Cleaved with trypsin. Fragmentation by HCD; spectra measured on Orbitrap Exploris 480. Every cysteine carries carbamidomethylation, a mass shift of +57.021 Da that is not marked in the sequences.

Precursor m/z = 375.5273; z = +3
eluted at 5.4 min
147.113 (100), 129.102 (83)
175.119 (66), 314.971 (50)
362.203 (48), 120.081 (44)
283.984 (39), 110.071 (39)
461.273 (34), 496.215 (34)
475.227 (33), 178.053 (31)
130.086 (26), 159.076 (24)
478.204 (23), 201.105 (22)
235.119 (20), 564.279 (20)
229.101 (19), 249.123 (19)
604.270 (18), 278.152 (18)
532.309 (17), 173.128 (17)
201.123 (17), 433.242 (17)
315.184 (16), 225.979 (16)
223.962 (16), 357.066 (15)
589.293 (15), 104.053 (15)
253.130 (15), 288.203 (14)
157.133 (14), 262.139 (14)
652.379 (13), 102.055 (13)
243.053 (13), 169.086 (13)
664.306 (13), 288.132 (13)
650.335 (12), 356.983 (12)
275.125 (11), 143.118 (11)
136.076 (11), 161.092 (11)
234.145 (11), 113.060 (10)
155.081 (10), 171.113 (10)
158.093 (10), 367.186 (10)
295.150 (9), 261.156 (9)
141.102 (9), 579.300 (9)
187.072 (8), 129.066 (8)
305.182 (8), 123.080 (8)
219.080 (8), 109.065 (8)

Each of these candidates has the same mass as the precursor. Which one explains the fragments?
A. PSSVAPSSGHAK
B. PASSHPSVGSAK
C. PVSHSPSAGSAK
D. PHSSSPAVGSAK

The answer is D, PHSSSPAVGSAK.

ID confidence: confident
Annotation:
147.113	y1
129.102	y1-H2O
362.203	y4
110.071	immonium H
461.273	y5
496.215	b5
130.086	y1-NH3
478.204	b5-H2O
235.119	b2
532.309	y6
201.123	y2-NH3
315.184	y7++
664.306	b7
288.132	b6-H2O++
305.182	y3